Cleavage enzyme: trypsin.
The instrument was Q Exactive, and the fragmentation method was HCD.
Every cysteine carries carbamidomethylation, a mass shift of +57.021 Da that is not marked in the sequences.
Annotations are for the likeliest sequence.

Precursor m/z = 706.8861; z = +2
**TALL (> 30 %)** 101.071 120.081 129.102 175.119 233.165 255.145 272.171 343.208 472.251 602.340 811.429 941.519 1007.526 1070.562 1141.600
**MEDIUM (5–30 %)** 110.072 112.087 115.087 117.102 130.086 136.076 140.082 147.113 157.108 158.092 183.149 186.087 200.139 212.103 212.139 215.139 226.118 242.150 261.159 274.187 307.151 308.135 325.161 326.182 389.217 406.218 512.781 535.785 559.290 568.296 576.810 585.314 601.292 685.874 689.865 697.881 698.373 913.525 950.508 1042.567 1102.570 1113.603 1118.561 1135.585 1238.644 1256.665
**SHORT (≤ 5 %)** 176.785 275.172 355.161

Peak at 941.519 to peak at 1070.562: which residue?
The observed gap, 129.043, agrees with the residue mass of glutamate (E), 129.043.

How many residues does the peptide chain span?
12 residues.

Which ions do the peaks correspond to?
101.07: imm(Q) | 112.09: imm(R-NH3) | 120.08: imm(F) | 157.11: y1-H2O | 158.09: y1-NH3 | 175.12: y1 | 186.09: internal-QG | 233.17: a2 | 242.15: internal-LQ | 255.15: y2-NH3 | 261.16: b2 | 272.17: y2 | 326.18: y3-NH3 | 343.21: y3 | 389.22: b3 | 406.22: y7++ | 472.25: y4 | 512.78: y9++ | 535.79: b9++ | 568.30: y10-NH3++ | 576.81: y10++ | 585.31: b5-NH3 | 601.29: y5 | 602.34: b5 | 697.88: precursor-H2O++ | 698.37: precursor-NH3++ | 811.43: y7 | 913.53: a8 | 941.52: b8 | 950.51: y8-NH3 | 1007.53: y9-NH3 | 1042.57: a9 | 1070.56: b9 | 1113.60: a10 | 1135.59: y10-NH3 | 1141.60: b10 | 1238.64: b11

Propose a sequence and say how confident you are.
FLQGRPIEEAPR
Probability correct: 99%